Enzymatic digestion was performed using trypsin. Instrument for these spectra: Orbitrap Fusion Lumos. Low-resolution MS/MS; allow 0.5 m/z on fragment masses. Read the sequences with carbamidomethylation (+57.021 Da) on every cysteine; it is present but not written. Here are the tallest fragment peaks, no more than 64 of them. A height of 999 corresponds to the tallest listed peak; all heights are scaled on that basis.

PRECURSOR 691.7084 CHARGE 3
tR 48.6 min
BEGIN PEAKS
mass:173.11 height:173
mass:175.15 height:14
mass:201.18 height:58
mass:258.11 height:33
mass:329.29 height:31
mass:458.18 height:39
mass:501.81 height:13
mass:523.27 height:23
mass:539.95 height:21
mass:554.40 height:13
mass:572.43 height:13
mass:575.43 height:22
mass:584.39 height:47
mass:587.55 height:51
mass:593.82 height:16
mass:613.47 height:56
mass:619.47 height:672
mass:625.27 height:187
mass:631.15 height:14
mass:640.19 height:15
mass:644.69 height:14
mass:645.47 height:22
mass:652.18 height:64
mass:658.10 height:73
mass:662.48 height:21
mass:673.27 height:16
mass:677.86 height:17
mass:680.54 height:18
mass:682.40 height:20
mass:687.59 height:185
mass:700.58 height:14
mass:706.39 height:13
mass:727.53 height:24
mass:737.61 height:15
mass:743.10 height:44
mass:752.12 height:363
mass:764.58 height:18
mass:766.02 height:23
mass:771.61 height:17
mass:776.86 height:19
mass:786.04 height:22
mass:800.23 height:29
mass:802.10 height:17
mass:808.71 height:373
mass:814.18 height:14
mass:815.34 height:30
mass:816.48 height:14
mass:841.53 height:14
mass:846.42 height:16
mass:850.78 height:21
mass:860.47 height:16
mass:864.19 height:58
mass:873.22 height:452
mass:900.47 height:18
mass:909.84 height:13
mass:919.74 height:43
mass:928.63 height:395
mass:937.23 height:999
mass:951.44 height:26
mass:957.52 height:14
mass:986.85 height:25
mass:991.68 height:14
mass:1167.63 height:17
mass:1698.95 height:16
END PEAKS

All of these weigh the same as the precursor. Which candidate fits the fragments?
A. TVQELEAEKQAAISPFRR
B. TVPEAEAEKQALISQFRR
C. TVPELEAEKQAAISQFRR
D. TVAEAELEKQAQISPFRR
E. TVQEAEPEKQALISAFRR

Candidate A: TVQELEAEKQAAISPFRR.

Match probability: 0.99
Interpreted peaks:
m/z 173.11: a_2
m/z 201.18: b_2
m/z 329.29: b_3
m/z 458.18: b_4
m/z 523.27: y_9++
m/z 575.43: y_4
m/z 587.55: y_10++
m/z 625.27: y_16+++
m/z 645.47: y_5-NH3
m/z 658.10: y_17+++
m/z 662.48: y_5
m/z 682.40: b_6-H2O
m/z 687.59: y_12++
m/z 743.10: y_13-H2O++
m/z 752.12: y_13++
m/z 808.71: y_14++
m/z 864.19: y_15-H2O++
m/z 873.22: y_15++
m/z 937.23: y_16++
m/z 986.85: y_17++